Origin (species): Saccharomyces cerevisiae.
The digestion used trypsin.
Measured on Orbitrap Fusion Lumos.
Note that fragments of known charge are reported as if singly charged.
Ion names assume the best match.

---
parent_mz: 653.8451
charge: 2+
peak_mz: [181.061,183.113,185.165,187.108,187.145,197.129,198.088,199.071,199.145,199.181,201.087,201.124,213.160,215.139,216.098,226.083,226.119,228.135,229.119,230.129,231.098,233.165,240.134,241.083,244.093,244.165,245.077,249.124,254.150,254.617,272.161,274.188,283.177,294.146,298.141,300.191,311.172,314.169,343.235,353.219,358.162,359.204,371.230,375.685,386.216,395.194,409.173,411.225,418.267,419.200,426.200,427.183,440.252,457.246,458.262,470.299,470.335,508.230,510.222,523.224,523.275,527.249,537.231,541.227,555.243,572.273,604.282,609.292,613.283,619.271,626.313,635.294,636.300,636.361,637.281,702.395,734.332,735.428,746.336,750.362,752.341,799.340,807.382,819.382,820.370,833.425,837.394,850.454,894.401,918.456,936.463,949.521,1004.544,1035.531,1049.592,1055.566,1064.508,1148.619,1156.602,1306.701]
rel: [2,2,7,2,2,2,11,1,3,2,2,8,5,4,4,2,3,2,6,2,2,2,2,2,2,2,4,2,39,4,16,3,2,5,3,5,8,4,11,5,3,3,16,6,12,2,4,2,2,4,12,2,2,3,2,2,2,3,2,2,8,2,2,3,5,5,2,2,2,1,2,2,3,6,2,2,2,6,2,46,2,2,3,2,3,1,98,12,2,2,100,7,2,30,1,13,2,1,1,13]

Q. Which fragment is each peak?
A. 183.113 (internal SL-H2O), 185.165 (internal LV-CO), 187.108 (internal VS), 199.145 (internal VV), 201.124 (internal SL), 213.160 (internal LV), 244.165 (a3), 254.150 (b3-H2O), 272.161 (b3), 300.191 (internal SLV), 343.235 (a4), 353.219 (b4-H2O), 359.204 (y3), 371.230 (b4), 375.685 (y6++), 419.200 (y7++), 470.299 (b5), 635.294 (y5-H2O), 750.362 (y6), 819.382 (y7-H2O), 820.370 (y7-NH3), 837.394 (y7), 918.456 (y8-H2O), 936.463 (y8), 1148.619 (y10)

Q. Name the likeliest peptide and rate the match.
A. ASLVVSPYMSPR
Probability correct: 99%

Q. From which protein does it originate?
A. Transcriptional regulatory protein TOD6 (TOD6, P34219), residues 332 to 343.